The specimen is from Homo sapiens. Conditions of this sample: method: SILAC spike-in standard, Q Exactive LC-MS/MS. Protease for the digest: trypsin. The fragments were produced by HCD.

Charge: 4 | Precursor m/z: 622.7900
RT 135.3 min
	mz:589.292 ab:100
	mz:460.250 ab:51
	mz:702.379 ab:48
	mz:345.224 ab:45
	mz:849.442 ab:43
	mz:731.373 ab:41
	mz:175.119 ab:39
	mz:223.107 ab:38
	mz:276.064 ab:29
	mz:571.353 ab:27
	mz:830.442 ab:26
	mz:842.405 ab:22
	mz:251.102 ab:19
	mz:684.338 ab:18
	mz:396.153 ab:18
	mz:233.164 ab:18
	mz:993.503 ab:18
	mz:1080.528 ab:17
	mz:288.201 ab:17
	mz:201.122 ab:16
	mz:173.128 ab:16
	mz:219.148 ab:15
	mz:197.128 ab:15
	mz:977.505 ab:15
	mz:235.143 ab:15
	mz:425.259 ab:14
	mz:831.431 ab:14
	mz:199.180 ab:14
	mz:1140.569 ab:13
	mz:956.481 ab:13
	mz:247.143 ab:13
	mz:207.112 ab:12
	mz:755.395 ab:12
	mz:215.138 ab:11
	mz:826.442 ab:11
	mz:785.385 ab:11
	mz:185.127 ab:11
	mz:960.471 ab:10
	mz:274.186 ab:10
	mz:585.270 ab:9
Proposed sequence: DC(cam)QLNAHKDHQYQFLEDAVR via the M+1 peak 40%; alternatively DC(cam)QLN(deam)AHKDHQYQFLEDAVR 20%; alternatively DC(cam)Q(deam)LNAHKDHQYQFLEDAVR 15%; alternatively DC(cam)QLNAHKDHQ(deam)YQFLEDAVR 10%
Protein match: Transcription intermediary factor 1-beta (TRIM28, Q13263) | Location: 231-250 | Organism: Homo sapiens | Observed mass: 2487.131 Da (M+1 peak)
Identified fragments (top candidate):
y1: 175.119
y2: 274.186
b2: 276.064
y3: 345.224
y4: 460.250
y5: 589.292
y6: 702.379
y7-H2O: 831.431
y7: 849.442
y8-NH3: 960.471
y8: 977.505
y9: 1140.569